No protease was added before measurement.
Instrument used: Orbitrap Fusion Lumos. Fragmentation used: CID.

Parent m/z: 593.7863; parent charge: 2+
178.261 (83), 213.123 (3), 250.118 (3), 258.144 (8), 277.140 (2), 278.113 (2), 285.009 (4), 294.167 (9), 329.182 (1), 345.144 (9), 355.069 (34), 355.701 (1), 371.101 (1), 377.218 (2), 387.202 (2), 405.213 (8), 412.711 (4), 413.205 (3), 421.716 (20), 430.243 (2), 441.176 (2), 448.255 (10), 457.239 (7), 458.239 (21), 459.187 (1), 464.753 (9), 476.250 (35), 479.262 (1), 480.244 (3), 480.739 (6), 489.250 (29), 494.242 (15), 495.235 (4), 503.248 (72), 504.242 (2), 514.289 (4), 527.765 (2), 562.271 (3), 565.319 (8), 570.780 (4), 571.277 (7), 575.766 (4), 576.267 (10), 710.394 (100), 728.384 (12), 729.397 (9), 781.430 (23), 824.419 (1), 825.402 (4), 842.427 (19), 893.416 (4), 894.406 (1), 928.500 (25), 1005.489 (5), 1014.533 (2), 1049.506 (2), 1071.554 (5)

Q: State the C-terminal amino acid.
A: Y (tyrosine).

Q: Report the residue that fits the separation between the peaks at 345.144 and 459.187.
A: The interval measures 114.043 and matches asparagine (N), residue mass 114.043.

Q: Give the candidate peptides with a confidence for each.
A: HRTGLYNYY (confidence 99%)

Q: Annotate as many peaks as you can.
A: 277.140 is b2-NH3; 294.167 is b2; 345.144 is y2; 412.711 is b7-H2O²⁺; 413.205 is b7-NH3²⁺; 421.716 is b7²⁺; 441.176 is y3-H2O; 459.187 is y3; 494.242 is b8-H2O²⁺; 503.248 is b8²⁺; 565.319 is b5; 728.384 is b6; 824.419 is b7-H2O; 825.402 is b7-NH3; 842.427 is b7; 1005.489 is b8; 1049.506 is y8

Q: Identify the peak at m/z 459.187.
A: The ion observed at m/z 459.187 is y3. It represents the last 3 residues (NYY), charge 1+.